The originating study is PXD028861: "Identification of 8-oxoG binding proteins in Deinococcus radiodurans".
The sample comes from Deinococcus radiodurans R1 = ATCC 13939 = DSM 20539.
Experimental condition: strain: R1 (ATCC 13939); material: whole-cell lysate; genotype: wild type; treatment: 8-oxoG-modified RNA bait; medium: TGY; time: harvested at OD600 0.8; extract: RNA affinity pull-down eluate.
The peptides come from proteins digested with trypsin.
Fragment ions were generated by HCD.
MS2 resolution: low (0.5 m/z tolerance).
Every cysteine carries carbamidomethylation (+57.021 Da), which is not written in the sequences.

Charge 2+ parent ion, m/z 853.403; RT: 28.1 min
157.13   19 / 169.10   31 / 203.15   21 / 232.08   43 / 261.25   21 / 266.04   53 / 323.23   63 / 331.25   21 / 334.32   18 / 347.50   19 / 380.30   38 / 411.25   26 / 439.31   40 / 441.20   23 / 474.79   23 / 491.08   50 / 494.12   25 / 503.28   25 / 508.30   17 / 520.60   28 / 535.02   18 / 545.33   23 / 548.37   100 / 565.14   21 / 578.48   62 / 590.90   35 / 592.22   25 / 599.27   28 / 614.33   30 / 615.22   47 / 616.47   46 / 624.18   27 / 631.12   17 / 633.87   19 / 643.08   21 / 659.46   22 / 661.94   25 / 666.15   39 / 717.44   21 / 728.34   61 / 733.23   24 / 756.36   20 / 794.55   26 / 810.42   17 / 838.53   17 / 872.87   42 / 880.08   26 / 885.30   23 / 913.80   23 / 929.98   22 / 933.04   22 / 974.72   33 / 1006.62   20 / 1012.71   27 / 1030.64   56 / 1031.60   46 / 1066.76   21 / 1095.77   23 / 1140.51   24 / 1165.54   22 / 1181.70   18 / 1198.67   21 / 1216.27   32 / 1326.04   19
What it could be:
* (-17.03)-QGPPQGQGTQQAQGGQR [high, 99%]
PTMs: cyclisation to pyroglutamate on the N-terminus
Chemical formula: C68H108N26O26
Share of listed intensity explained: 28%
Backbone bonds with an ion: 9 of 16
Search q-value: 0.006
Species: Deinococcus radiodurans
Assignments: y5 at 545.33; y6 +A at 616.47; y8 +QQ at 872.87; y10 +GT at 1030.64; b2 +(-17.03)-QG at 169.10; b3 +P at 266.04; b5 +PQ at 491.08; b6 +G at 548.37; b8 +QG at 733.23; y1-18 at 157.13; y12-17 at 1198.67; b7-17 at 659.46; y10+i at 1031.60